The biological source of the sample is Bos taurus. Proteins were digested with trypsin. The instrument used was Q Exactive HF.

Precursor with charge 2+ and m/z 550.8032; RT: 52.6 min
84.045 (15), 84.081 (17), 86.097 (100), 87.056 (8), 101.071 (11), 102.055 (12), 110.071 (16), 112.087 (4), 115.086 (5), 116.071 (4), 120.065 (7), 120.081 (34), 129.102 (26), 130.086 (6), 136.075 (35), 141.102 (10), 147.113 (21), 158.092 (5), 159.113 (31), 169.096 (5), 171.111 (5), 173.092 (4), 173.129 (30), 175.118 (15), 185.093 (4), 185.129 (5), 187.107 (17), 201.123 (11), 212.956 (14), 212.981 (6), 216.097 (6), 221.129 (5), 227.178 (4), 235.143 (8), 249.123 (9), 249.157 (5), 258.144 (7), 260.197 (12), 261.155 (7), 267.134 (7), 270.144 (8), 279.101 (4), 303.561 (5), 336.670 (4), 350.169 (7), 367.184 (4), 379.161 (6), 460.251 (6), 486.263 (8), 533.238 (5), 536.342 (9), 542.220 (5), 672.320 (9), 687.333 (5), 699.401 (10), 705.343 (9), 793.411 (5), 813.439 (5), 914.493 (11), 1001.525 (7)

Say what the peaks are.
| m/z | ion |
|---|---|
| 147.113 | y1 |
| 260.197 | y2 |
| 536.342 | y4 |
| 699.401 | y5 |
| 813.439 | y6 |
| 914.493 | y7 |
| 1001.525 | y8 |
| 187.107 | b2 |
| 129.102 | y1-H2O |
| 130.086 | y1-NH3 |
| 169.096 | b2-H2O |
| 270.144 | b3-H2O |
| 159.113 | a2 |
| 216.097 | internal TN |
| 379.161 | internal TNY |
| 542.220 | internal TNYY |
| 84.081 | immonium K-NH3 |
| 86.097 | immonium L/I |
| 87.056 | immonium N |
| 136.075 | immonium Y |

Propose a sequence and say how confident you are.
VSTNYYILK (firm)